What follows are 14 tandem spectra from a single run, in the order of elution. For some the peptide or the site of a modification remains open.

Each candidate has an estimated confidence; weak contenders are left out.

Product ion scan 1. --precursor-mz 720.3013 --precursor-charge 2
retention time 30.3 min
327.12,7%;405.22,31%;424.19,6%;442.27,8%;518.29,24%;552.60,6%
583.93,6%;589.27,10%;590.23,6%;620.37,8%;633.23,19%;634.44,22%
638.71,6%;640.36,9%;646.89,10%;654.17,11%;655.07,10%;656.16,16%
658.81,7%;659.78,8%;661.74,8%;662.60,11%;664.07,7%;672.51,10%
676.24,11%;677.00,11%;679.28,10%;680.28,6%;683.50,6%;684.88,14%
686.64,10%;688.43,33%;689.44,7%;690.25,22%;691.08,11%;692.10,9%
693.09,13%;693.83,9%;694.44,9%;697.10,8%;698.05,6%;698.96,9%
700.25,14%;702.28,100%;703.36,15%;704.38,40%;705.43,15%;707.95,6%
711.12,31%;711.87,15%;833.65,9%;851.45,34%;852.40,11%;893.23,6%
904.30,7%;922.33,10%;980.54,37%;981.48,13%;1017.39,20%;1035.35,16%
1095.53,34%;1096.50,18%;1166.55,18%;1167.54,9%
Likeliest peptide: N[Deamidated]GTADEM[Oxidation]ADITER [98%]
Labelled peaks:
ion	m/z
y3	405.22
y4	518.29
y5	633.23
y6	704.38
y7	851.45
y8	980.54
y9	1095.53
y10	1166.55
y10++	583.93
y11++	634.44
b6	589.27
b9	922.33
b10	1035.35
b4-H2O	327.12
b5-H2O	442.27
b9-H2O	904.30
b10-H2O	1017.39
prec-H2O++	711.12
y6 M+1	705.43
y7 M+1	852.40
y8 M+1	981.48
y9 M+1	1096.50
y10 M+1	1167.54

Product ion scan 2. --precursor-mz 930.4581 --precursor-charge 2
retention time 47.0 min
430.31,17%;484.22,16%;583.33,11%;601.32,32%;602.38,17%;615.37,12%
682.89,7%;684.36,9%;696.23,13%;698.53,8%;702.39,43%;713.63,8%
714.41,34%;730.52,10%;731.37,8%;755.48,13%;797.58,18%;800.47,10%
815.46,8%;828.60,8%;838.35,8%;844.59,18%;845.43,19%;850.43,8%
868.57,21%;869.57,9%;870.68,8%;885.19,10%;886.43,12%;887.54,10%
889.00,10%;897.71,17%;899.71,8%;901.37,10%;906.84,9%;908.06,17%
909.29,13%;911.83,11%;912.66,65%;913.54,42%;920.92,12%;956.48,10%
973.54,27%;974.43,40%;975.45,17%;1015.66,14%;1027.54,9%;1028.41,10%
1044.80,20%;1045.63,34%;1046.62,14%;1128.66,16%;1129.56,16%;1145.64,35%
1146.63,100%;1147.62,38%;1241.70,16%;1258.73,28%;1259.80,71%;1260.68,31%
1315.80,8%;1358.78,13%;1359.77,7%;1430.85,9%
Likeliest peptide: VSSDLVITAENEGN[Deamidated]GPTR [98%]
Labelled peaks:
ion	m/z
y4	430.31
y8	845.43
y9	974.43
y10	1045.63
y11	1146.63
y12	1259.80
y13	1358.78
b6	601.32
b7	714.41
b8	815.46
b9	886.43
b10	1015.66
b12	1258.73
b13	1315.80
b14	1430.85
y9-H2O	956.48
y10-H2O	1027.54
y10-NH3	1028.41
y11-H2O	1128.66
b5-H2O	484.22
b6-H2O	583.33
b8-H2O	797.58
b9-H2O	868.57
b12-NH3 or y12-H2O	1241.70
b9-H2O M+1	869.57
y9 M+1	975.45
y10 M+1	1046.62
y11 M+1	1147.62
y12 M+1	1260.68
y13 M+1	1359.77

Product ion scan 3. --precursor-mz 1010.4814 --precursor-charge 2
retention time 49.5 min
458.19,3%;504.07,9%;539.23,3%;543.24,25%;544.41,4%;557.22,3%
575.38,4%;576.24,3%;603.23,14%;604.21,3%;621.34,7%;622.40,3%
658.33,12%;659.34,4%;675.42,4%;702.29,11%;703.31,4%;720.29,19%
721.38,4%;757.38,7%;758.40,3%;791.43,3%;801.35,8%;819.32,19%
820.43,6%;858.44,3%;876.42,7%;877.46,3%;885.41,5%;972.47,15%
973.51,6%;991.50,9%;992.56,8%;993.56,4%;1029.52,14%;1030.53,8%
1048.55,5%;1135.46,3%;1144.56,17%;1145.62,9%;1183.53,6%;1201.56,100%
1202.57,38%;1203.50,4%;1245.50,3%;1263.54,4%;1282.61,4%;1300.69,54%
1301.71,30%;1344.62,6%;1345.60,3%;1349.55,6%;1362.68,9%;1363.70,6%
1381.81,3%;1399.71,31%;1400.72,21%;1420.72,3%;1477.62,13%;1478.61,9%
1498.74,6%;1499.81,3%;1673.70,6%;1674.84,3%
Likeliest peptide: EGGDYVVVGN[Deamidated]GSQVDPVAEK [99%]
Labelled peaks:
ion	m/z
y5	543.24
y6	658.33
y7	757.38
y8	885.41
y9	972.47
y10	1029.52
y11	1144.56
y12	1201.56
y13	1300.69
y14	1399.71
y15	1498.74
b6	621.34
b7	720.29
b8	819.32
b9	876.42
b10	991.50
b11	1048.55
b12	1135.46
b13	1263.54
b14	1362.68
b15	1477.62
b17	1673.70
y12-H2O	1183.53
y13-H2O	1282.61
y14-H2O	1381.81
b5-H2O	504.07
b6-H2O	603.23
b7-H2O	702.29
b8-H2O	801.35
b9-H2O	858.44
b13-H2O	1245.50
b14-H2O	1344.62
a8	791.43
y5 M+1	544.41
b6 M+1	622.40
y6 M+1	659.34
b7 M+1	721.38
y7 M+1	758.40
b8 M+1	820.43
b9 M+1	877.46
y10 M+1	1030.53
y11 M+1	1145.62
y12 M+1	1202.57
y13 M+1	1301.71
b14 M+1	1363.70
y14 M+1	1400.72
b15 M+1	1478.61
y15 M+1	1499.81
b17 M+1	1674.84

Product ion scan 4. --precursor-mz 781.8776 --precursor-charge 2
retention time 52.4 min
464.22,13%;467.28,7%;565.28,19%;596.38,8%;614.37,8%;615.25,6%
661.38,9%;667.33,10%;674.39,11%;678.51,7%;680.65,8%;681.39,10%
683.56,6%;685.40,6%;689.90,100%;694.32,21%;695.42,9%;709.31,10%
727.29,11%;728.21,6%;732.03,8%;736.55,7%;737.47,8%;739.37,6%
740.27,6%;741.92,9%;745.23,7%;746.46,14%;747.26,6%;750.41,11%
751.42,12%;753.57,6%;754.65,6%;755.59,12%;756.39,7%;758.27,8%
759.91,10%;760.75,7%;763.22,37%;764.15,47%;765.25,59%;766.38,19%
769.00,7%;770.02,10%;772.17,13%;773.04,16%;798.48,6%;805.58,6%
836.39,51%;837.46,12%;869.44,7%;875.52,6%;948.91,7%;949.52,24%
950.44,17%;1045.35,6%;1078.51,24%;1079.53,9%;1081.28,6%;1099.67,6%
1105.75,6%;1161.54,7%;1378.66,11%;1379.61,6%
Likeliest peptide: AIGN[Deamidated]GAELAAETGMTR [95%]
Labelled peaks:
ion	m/z
y4	464.22
y5	565.28
y6	694.32
y7	765.25
y8	836.39
y9	949.52
y10	1078.51
y13++	661.38
y14	1378.66
y14++	689.90
y15++	746.46
b7	614.37
b8	727.29
b9	798.48
b10	869.44
b12	1099.67
b6-H2O	467.28
b7-H2O	596.38
b8-H2O	709.31
prec-H2O++	773.04
y6 M+1	695.42
b8 M+1	728.21
y7 M+1	766.38
y8 M+1	837.46
y9 M+1	950.44
y10 M+1	1079.53
y14 M+1	1379.61

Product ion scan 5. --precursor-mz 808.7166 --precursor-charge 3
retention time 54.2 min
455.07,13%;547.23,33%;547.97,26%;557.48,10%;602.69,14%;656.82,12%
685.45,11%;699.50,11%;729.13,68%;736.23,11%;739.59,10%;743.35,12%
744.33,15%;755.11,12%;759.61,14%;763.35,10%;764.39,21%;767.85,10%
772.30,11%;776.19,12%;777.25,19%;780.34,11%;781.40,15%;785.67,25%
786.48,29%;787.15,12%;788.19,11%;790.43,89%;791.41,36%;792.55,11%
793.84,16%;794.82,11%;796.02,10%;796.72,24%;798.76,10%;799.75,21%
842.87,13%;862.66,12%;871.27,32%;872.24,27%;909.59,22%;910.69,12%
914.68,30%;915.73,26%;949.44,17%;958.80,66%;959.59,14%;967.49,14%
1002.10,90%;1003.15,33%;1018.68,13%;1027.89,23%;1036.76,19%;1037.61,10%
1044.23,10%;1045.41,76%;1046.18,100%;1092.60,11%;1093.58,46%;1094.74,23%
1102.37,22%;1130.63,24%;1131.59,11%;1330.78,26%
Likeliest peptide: YGLSSSSGDISFEPSPIAAN[Deamidated]GTHK isolated at M+1 [40%]
Labelled peaks:
ion	m/z
y5	557.48
y7	699.50
y9	909.59
y11	1093.58
y13++	685.45
y14++	729.13
y15++	785.67
y16++	842.87
y17++	871.27
y19++	958.80
y20++	1002.10
y21++	1045.41
y22++	1102.37
b8	739.59
b10	967.49
b13	1330.78
b10-H2O or y19-H2O++	949.44
y9 M+1	910.69
y11 M+1	1094.74

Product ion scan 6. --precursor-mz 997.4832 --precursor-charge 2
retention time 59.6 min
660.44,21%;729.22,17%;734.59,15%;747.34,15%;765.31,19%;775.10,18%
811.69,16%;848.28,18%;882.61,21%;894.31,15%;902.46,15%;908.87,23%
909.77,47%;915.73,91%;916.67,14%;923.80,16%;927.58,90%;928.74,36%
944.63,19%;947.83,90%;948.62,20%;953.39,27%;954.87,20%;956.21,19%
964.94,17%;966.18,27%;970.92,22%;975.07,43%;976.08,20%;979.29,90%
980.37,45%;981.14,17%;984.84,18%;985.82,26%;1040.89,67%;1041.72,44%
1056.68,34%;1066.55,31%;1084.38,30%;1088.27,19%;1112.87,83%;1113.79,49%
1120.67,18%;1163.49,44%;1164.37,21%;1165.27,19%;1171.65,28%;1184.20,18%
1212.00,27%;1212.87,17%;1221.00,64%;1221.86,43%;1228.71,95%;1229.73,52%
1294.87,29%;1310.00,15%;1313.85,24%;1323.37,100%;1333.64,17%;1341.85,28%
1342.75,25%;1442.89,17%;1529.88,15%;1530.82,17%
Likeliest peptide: TSFQSTLGDEPGIAEELAK isolated at M+1 [90%]
Labelled peaks:
ion	m/z
y6	660.44
y9	927.58
y10	1056.68
y11	1171.65
y12	1228.71
y13	1341.85
y14	1442.89
y15	1529.88
b10	1066.55
b11	1163.49
b13	1333.64
y9 M+1	928.74
b11 M+1	1164.37
y12 M+1	1229.73
y13 M+1	1342.75
y15 M+1	1530.82

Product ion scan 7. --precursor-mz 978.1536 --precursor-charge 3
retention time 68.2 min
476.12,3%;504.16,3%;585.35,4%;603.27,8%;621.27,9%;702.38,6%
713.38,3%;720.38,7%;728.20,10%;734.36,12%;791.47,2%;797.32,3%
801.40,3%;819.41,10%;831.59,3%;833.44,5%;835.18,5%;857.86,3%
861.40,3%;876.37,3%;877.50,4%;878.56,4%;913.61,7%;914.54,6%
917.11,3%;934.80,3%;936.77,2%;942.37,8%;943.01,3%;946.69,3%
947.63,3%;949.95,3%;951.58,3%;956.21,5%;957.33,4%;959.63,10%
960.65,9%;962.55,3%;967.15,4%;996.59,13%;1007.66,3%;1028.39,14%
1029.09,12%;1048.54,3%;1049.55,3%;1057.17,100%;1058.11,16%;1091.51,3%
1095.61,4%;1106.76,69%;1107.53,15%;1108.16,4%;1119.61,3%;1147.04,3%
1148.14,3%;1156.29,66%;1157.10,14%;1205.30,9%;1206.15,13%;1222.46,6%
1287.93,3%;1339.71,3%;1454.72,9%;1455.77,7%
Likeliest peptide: EGGDYVVVGN[Deamidated]GSQVDPVAEKLDLGYPPR isolated at M+1 [85%]
Labelled peaks:
ion	m/z
y6	702.38
y13	1454.72
y13++	728.20
y15++	835.18
y19++	1028.39
y20++	1057.17
y21++	1106.76
y22++	1156.29
b6	621.27
b7	720.38
b8	819.41
b9	876.37
y12-H2O	1339.71
b5-H2O	504.16
b6-H2O	603.27
b8-H2O	801.40
y13 M+1	1455.77

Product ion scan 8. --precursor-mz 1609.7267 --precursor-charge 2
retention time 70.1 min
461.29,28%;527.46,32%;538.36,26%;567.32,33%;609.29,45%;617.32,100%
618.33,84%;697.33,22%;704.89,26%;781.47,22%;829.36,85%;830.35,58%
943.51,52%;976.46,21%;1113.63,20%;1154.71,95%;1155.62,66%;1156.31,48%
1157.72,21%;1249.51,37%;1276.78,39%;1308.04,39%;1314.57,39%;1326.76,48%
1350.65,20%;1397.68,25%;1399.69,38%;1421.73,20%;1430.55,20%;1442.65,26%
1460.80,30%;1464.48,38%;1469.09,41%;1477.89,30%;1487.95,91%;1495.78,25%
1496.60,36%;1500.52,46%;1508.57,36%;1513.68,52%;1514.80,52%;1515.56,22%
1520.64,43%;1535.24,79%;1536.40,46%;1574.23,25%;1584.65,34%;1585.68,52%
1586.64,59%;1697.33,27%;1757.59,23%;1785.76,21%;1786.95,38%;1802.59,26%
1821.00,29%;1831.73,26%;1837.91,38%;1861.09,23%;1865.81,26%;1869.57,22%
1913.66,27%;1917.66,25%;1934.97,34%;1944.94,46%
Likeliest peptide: LSVSVTGAEN[Deamidated]GSGDSASLADDEPDIPDPMNAGK isolated at M+1 [35%] or LSVSVTGAENGSGDSASLADDEPDIPDPMN[Deamidated]AGK isolated at M+1 [20%]
Labelled peaks (first sequence):
ion	m/z
y6	617.32
y8	829.36
y11	1154.71
y14	1513.68
y15	1584.65
b17	1520.64
b21	1934.97
b8-H2O	697.33
y8 M+1	830.35
y11 M+1	1155.62
y14 M+1	1514.80

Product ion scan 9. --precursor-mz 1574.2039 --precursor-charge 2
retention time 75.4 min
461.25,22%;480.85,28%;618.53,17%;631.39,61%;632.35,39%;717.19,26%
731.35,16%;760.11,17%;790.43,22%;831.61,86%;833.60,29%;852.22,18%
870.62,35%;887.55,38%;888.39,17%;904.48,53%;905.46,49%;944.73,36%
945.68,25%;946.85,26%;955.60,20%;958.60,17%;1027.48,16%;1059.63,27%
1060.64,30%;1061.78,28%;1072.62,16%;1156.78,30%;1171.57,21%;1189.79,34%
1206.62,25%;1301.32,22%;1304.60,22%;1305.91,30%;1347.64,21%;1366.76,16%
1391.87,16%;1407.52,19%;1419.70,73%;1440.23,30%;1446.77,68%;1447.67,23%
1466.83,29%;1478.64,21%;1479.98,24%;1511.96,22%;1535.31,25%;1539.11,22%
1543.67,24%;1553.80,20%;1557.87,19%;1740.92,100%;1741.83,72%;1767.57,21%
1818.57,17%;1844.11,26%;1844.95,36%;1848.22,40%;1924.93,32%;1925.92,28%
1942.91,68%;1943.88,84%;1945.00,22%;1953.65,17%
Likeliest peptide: GNVNYQEVSVDSDGTYDEDDITVGLTQ[Deamidated]GR [40%]
Labelled peaks:
ion	m/z
y7	731.35
y10	1060.64
y12	1304.60
y13	1419.70
y16	1740.92
y18	1942.91
b8	904.48
b13	1407.52
y15-H2O++	833.60
b10-H2O	1072.62
y16 M+1	1741.83
y18 M+1	1943.88

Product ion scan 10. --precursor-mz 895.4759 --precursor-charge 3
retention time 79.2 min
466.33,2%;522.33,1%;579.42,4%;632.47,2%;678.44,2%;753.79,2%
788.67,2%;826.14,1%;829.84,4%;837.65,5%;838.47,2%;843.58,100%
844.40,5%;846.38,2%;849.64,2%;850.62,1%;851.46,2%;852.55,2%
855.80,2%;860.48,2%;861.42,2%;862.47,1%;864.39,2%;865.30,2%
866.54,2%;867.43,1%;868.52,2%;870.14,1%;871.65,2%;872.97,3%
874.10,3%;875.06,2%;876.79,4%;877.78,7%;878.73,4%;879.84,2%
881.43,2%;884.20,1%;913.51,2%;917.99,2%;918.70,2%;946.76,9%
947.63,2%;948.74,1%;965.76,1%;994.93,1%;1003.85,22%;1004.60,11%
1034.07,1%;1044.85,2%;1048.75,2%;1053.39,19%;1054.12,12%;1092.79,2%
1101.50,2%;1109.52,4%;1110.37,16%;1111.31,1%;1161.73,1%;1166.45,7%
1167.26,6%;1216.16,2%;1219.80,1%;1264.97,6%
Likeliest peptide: GVPVLLVN[Deamidated]GDTLSVTDRAEDIVSTGR [90%]
Labelled peaks:
ion	m/z
y17++	917.99
y18++	946.76
y19++	1003.85
y20++	1053.39
y21++	1110.37
y23++	1216.16
y24++	1264.97
y24+++	843.58
b6	579.42
b7	678.44

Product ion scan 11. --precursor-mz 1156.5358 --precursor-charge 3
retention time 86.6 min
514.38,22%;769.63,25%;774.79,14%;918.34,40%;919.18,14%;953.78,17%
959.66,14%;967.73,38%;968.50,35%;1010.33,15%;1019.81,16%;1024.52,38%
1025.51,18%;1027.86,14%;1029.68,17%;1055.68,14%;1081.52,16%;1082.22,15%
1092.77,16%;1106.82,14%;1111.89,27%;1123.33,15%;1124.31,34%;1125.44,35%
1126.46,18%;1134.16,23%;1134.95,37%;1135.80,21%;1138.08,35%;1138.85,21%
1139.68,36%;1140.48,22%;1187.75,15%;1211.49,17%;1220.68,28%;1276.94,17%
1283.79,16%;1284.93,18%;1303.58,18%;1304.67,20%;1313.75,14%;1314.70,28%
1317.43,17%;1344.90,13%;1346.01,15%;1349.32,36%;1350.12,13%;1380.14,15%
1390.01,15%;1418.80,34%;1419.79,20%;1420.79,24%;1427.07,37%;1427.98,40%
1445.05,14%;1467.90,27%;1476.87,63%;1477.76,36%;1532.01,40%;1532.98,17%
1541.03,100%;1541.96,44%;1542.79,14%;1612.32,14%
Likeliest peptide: SRHDGGEFAAGLDAYTGEVIDM[Oxidation]EEEGVVEPLR isolated at M+3 [90%]
Labelled peaks:
ion	m/z
y4	514.38
y7	769.63
y11	1303.58
y12	1418.80
y13	1532.01
y17++	959.66
y20++	1134.16
b13	1313.75
b15++	774.79
b18++	918.34
b19++	967.73
b21++	1081.52
b27++	1427.07
b29++	1541.03
y9 or b29+++	1027.86
y12 M+1	1419.79
y13 M+1	1532.98

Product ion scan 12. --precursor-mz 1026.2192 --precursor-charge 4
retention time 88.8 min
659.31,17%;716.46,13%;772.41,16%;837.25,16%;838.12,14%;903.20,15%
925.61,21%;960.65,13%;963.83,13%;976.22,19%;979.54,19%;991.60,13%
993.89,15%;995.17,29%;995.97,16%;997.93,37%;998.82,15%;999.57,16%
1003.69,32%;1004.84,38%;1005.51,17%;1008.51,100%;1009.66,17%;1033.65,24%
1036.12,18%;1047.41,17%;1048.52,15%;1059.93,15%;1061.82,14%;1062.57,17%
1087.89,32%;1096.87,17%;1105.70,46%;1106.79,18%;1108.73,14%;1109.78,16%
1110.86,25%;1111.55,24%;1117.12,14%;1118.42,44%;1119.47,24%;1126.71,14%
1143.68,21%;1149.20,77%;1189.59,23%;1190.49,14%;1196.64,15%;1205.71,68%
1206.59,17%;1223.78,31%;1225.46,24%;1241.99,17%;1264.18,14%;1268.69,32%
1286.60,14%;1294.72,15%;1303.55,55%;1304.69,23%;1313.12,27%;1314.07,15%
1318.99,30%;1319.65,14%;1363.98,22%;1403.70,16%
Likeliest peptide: ITDSEILTSSGGDVTGSAISSSDAGNLYVNADYNYESAEK isolated at M+1 [80%]
Labelled peaks:
ion	m/z
y8	1003.69
y9	1118.42
y10	1189.59
y11	1303.55
y16++	925.61
y20++	1105.70
y21++	1149.20
y22++	1205.71
y25++	1313.12
y26++	1363.98
b6	659.31
b7	772.41
b9	960.65
b22++	1033.65
b24++	1126.71
b27++	1268.69
y11-NH3	1286.60
b12-H2O	1143.68
y9 M+1	1119.47
y10 M+1	1190.49
y11 M+1	1304.69

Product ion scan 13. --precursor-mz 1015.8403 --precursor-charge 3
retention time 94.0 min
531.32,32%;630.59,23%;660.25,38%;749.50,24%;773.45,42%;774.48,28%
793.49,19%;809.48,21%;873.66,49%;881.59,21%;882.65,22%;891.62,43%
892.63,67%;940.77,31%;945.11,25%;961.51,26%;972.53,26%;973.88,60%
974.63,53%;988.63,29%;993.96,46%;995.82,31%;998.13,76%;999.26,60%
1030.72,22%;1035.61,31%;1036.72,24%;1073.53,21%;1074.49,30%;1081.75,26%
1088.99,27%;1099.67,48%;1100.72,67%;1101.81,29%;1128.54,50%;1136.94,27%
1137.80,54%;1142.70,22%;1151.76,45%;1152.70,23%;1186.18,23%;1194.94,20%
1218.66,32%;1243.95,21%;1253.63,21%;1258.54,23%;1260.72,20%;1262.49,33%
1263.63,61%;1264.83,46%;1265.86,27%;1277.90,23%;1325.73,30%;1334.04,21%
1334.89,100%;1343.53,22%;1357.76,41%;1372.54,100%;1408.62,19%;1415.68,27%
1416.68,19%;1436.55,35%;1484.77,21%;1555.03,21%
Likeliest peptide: TDVGGVEGALSIYYEN[Deamidated]LLDYVIENIER [20%] or TDVGGVEGALSIYYENLLDYVIENIER isolated at M+1 [10%]
Labelled peaks (first sequence):
ion	m/z
y4	531.32
y5	660.25
y6	773.45
y8	1035.61
y10	1263.63
y14++	892.63
y15++	973.88
y16++	1030.72
y17++	1074.49
y20++	1194.94
y25++	1415.68
b12	1099.67
b13	1262.49
b21++	1136.94
b26++	1436.55
y8 M+1	1036.72

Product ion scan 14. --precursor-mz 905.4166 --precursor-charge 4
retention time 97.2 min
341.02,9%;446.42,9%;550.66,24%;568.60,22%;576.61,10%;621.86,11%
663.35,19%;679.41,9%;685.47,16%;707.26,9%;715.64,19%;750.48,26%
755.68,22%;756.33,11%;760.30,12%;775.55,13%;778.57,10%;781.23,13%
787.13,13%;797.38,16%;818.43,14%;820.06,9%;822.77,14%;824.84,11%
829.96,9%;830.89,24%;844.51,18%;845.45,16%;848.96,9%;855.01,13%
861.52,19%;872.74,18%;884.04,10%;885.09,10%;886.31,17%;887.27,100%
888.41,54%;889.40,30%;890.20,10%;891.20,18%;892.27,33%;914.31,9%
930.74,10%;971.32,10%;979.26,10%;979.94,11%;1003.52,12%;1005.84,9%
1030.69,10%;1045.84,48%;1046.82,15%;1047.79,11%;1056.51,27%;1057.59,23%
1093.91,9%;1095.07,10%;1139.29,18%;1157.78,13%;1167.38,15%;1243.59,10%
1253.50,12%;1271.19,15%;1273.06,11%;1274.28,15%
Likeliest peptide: unknown

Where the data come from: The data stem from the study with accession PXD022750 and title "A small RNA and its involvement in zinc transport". Origin (species): Haloferax volcanii. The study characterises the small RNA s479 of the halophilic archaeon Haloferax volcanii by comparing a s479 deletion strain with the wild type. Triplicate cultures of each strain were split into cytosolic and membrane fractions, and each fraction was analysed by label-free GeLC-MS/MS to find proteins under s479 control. Cells lysed by sonication; cytosolic and membrane fractions separated by ultracentrifugation; 20 µg protein by 1D SDS-PAGE, 10 gel slices, in-gel trypsin digestion; C18 nano-LC (EASY-nLC II), 86 min gradient, LTQ Orbitrap Velos Pro, label-free. Sample details: strain: H66; genotype: wild type; material: cells; extract: cytosolic fraction; medium: Hv-Ca medium with uracil; time: exponential phase (OD650 0.6-0.74). The peptides come from proteins digested with trypsin. Spectra were recorded on LTQ Orbitrap Velos using CID fragmentation. Fragment masses are of low resolution, good to about 0.5 m/z.